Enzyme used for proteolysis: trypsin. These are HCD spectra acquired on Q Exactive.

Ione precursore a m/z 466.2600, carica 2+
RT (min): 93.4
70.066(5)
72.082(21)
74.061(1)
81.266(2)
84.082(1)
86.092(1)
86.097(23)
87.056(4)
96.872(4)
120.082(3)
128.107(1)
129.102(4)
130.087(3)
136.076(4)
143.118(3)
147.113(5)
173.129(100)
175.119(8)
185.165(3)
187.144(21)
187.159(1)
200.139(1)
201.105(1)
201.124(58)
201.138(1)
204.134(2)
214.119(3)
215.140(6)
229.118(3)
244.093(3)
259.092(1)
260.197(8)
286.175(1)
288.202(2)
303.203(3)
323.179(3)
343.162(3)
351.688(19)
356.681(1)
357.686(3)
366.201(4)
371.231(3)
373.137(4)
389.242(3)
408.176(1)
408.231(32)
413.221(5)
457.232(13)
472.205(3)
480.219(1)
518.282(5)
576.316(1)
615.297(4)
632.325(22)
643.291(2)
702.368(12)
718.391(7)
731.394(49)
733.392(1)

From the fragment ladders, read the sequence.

The precursor at m/z 466.2600, charge 2+, has a neutral mass of 930.505 Da.

The y ions, taken from the C-terminus, build up from water plus a proton (19.018):
y1 147.113: +128.095 = K
y2 260.197: +113.084 = L/I
y3 389.242: +129.045 = E
y4 518.282: +129.040 = E
y5 632.325: +114.043 = N
y6 731.394: +99.069 = V
From the final y ion to the whole peptide (MH+): 200.12 = tentatively L/I + S, or T + V, order unknown

From these steps alone: [gap 200.12]VNEELK. Each L may be isoleucine.

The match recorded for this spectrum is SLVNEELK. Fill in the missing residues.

200.12 Da is SL, whose residues add up to 200.116.
Its calculated mass is 930.502 Da, and the precursor gives 930.505.

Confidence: confident
Annotation: a2 at 173.129, b2 at 201.124, y6 at 731.394, immonium L/I at 86.097, y5 at 632.325, immonium V at 72.082, y2 at 260.197, y1 at 147.113, y4 at 518.282, immonium N at 87.056, y5-NH3 at 615.297, y1-H2O at 129.102, y6 2+ at 366.201, int(NEE) at 373.137, int(VN) at 214.119, y6-NH3 2+ at 357.686, int(VNEE) at 472.205, y1-NH3 at 130.087, y3 at 389.242, y3-H2O at 371.231, int(NE) at 244.093, int(VNE) at 343.162, immonium K-NH3 at 84.082, int(EE) at 259.092